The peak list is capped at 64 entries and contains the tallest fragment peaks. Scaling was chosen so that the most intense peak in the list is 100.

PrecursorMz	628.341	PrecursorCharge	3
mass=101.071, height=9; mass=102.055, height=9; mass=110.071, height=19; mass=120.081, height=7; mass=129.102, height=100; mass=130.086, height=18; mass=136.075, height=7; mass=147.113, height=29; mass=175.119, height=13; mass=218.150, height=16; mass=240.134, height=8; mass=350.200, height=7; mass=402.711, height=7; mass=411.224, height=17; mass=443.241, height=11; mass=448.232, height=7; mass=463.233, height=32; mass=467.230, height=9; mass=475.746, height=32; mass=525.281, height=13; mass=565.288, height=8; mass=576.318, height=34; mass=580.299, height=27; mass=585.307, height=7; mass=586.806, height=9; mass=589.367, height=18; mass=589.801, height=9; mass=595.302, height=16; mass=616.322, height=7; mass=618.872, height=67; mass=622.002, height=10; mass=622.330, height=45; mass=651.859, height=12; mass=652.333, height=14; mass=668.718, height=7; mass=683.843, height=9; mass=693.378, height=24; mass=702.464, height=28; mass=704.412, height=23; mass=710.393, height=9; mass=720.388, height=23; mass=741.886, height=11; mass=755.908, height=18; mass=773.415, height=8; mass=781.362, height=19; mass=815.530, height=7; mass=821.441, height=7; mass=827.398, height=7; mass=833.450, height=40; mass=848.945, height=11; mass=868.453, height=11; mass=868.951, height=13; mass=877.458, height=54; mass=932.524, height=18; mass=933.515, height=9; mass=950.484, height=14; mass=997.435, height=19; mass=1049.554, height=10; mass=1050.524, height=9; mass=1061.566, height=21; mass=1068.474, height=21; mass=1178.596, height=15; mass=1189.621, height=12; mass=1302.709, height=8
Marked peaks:
y1	147.113
y5	589.367
y7	815.530
b3	448.232
b4	595.302
b6	781.362
b8	997.435
b9	1068.474
b15++	868.951
y1-H2O	129.102
y1-NH3	130.086
prec-H2O+++	622.330
Imm-Q	101.071
Imm-E	102.055
Imm-F	120.081
Imm-Y	136.075
Call: RQYFGETDAIINSKIK
Conf.: confident, 99%
PTMs: none
Matched intensity: 30%
Bond coverage: 7 of 15
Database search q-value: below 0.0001
Source protein: Triosephosphate isomerase (tpiA, B2UP29)
Protein's organism: Akkermansia muciniphila
Neutral mass: 1882.001 Da
Order taken from the database: R1-Y3, G5-E6, T7-D8, N12-I15
Likely also present: KGWAHLQEVEKLGGMAK (3+), giving y2 218.150, b4 443.241, y5 463.233, y6 576.318, b5 580.299, b6 693.378, y7 704.412, b7 821.441, y8 833.450, y9 932.524, b8 950.484, b9 1049.554, y10 1061.566, b10 1178.596, y11 1189.621, y12 1302.709

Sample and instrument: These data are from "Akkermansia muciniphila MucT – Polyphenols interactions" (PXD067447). Material from Akkermansia muciniphila ATCC BAA-835 was analysed. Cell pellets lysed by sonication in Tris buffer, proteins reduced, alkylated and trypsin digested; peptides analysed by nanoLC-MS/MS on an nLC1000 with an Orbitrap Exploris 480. Recorded for this sample: strain: MucT (ATCC BAA-835); material: cells; medium: basal medium; treatment: vehicle control; time: 21 h. Digestion: trypsin. Instrument used: Orbitrap Exploris 480. Fragmentation used: HCD.